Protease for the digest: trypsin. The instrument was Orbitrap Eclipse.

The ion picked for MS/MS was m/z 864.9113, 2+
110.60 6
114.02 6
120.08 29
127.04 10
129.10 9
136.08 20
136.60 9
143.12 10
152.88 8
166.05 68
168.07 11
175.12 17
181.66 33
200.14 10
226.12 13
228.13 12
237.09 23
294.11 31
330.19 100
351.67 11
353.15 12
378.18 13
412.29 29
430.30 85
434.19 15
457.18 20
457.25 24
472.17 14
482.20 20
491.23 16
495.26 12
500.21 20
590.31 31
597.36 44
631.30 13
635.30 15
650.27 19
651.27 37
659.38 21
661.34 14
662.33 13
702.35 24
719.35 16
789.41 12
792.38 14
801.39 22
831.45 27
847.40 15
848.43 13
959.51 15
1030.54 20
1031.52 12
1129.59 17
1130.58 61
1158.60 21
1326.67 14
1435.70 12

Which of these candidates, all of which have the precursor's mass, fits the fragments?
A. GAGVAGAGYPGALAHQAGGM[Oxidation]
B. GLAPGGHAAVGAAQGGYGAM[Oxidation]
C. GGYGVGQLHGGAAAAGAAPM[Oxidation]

B; GLAPGGHAAVGAAQGGYGAM[Oxidation]. The b and y ion matches total 2 for A, 11 for B and 2 for C.

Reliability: near certain, 99%
Fragment assignments: y1 at 166.05, y2 at 237.09, y3 at 294.11, y4 at 457.18, b7 at 590.31, b8 at 661.34, b10 at 831.45, b12 at 959.51, b13 at 1030.54, b14 at 1158.60, b17 at 1435.70, a2 at 143.12, int APG at 226.12, int AVG at 228.13, imm. Y at 136.08